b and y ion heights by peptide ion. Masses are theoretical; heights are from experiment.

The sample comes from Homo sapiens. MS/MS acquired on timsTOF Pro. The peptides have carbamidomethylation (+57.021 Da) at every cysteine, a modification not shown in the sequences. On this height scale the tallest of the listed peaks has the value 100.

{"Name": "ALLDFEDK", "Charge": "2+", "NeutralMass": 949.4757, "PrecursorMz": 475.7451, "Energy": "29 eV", "mzs": [653.278, 766.362, 391.182, 538.251, 262.140, 879.446, 298.213], "intensities": [100, 60, 32, 24, 15, 15, 11], "ion": ["y5", "y6", "y3", "y4", "y2", "y7", "b3"]}

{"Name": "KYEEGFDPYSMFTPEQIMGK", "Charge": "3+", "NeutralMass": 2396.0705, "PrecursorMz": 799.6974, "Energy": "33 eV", "mzs": [802.413, 483.714, 608.761, 674.282, 798.340, 401.710, 565.245, 1050.529, 1129.484, 525.768, 822.376, 705.360, 452.234, 634.804, 591.288, 747.816, 1268.601, 754.341, 966.420, 869.368, 576.317, 1494.625, 1216.516, 764.862, 903.460, 448.259, 1347.556, 607.272, 1181.569, 1528.717], "intensities": [100, 69, 56, 56, 52, 49, 45, 42, 41, 41, 41, 40, 39, 38, 37, 37, 36, 32, 31, 30, 30, 29, 24, 24, 24, 22, 20, 16, 10, 4], "ion": ["y7", "b8^2", "b10^2", "b11^2", "b13^2", "y7^2", "b9^2", "y9", "b9", "y9^2", "y14^2", "y6", "y8^2", "y11^2", "y10^2", "b12^2", "y11", "b6", "b8", "b7", "y5", "b12", "b10", "y13^2", "y8", "y4", "b11", "b5", "y10", "y13"]}

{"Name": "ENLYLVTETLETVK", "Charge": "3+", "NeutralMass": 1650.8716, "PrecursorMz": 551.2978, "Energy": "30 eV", "mzs": [589.356, 819.446, 690.403, 633.324, 347.229, 920.494, 1019.562], "intensities": [100, 81, 75, 70, 50, 46, 43], "ion": ["y5", "y7", "y6", "b5", "y3", "y8", "y9"]}

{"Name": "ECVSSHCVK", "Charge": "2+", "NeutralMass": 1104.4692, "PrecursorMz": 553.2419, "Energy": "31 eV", "mzs": [717.335, 816.403, 290.081, 563.213, 543.271, 406.212, 630.303, 976.434], "intensities": [100, 73, 59, 59, 57, 53, 41, 34], "ion": ["y6", "y7", "b2", "b5", "y4", "y3", "y5", "y8"]}

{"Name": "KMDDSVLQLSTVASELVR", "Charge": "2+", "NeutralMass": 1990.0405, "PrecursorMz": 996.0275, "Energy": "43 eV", "mzs": [1218.604, 676.297, 1202.674, 1030.524, 961.531, 1501.858, 874.499], "intensities": [100, 90, 85, 75, 72, 66, 65], "ion": ["b11", "b6", "y11", "b9", "y9", "y14", "y8"]}

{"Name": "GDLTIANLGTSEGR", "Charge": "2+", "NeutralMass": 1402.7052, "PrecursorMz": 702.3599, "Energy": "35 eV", "mzs": [719.368, 549.263, 1017.532, 1118.580, 833.411, 904.448, 606.284], "intensities": [100, 90, 77, 67, 60, 27, 26], "ion": ["y7", "y5", "y10", "y11", "y8", "y9", "y6"]}

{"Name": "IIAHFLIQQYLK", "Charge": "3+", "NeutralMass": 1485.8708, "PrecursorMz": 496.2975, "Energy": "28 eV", "mzs": [630.859, 582.340, 595.340, 679.377, 435.271, 423.260, 687.401, 905.545, 695.424, 792.461, 808.508, 468.787], "intensities": [100, 76, 61, 61, 58, 57, 53, 43, 38, 28, 19, 13], "ion": ["y10^2", "b5", "y9^2", "y5", "b4", "y3", "y11^2", "y7", "b6", "y6", "b7", "b8^2"]}

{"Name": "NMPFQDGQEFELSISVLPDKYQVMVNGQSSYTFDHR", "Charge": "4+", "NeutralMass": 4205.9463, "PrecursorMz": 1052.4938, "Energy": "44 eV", "mzs": [343.143, 675.321, 1136.526, 312.178, 918.377, 490.212, 1012.448, 1284.110, 925.416, 838.384, 1047.420, 506.728], "intensities": [100, 51, 43, 34, 33, 33, 33, 32, 23, 22, 18, 11], "ion": ["b3", "y5", "y19^2", "y2", "b8", "b4", "y8", "b22^2", "y7", "y6", "b9", "y8^2"]}

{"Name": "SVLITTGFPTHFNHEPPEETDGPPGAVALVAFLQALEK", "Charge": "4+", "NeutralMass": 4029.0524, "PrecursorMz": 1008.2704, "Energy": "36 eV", "mzs": [919.525, 1002.994, 615.371, 509.800, 819.461, 460.277, 566.342, 514.324, 1301.116, 588.335, 701.419, 848.488, 1414.680, 1450.198, 1018.593, 460.266, 413.276, 1131.677, 1415.732, 1204.064, 1365.146], "intensities": [100, 98, 91, 89, 78, 73, 70, 69, 67, 66, 64, 53, 52, 50, 47, 41, 40, 23, 22, 19, 18], "ion": ["y8", "b18^2", "b6", "y9^2", "b8", "y4", "y10^2", "b5", "b24^2", "y5", "y6", "y7", "b27^2", "b28^2", "y9", "y8^2", "b4", "y10", "b13", "b22^2", "b26^2"]}

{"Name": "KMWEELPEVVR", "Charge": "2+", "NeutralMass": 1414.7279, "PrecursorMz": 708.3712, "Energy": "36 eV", "mzs": [599.351, 1287.640, 914.444, 841.478, 970.520, 704.307, 575.265, 712.435, 1156.600, 446.222, 817.391, 373.256], "intensities": [100, 89, 71, 62, 57, 57, 51, 51, 51, 43, 40, 38], "ion": ["y5", "y10", "b7", "y7", "y8", "b5", "b4", "y6", "y9", "b3", "b6", "y3"]}

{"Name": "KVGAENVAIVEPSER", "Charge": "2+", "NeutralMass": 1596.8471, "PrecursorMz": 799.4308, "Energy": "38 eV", "mzs": [716.357, 1110.615, 617.289, 485.272, 304.162, 829.441, 599.315, 981.573, 1113.590, 488.246, 900.479, 999.547, 698.383, 1313.670, 1423.743, 1370.691, 769.420, 882.504, 1242.632], "intensities": [100, 70, 67, 56, 49, 45, 44, 40, 39, 36, 33, 33, 27, 25, 25, 24, 23, 14, 13], "ion": ["y6", "b11", "y5", "b5", "y2", "y7", "b6", "b10", "y10", "y4", "y8", "y9", "b7", "y12", "b14", "y13", "b8", "b9", "y11"]}

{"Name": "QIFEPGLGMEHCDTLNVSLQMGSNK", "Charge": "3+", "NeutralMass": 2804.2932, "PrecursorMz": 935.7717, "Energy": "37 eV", "mzs": [1010.948, 664.308, 1144.527, 1077.536, 777.392, 536.250, 518.261, 963.493, 864.424, 389.218, 1190.620, 1282.583, 405.209, 785.419], "intensities": [100, 99, 87, 80, 72, 67, 57, 53, 49, 37, 31, 30, 29, 18], "ion": ["y18^2", "y6", "y21^2", "y10", "y7", "y5", "b4", "y9", "y8", "b3", "y11", "y23^2", "y4", "b7"]}

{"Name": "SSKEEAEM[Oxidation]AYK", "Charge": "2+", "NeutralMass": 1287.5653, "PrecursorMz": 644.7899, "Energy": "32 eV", "mzs": [310.176, 728.328, 857.371, 908.367, 986.414, 761.331, 979.404, 432.209, 561.251], "intensities": [100, 70, 66, 54, 53, 48, 43, 34, 8], "ion": ["y2", "y6", "y7", "b8", "y8", "b7", "b9", "b4", "b5"]}

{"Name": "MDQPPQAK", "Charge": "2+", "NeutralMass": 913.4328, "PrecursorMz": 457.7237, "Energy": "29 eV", "mzs": [540.314, 443.261, 783.400, 375.133, 346.208, 218.150, 668.373], "intensities": [100, 60, 48, 38, 29, 28, 4], "ion": ["y5", "y4", "y7", "b3", "y3", "y2", "y6"]}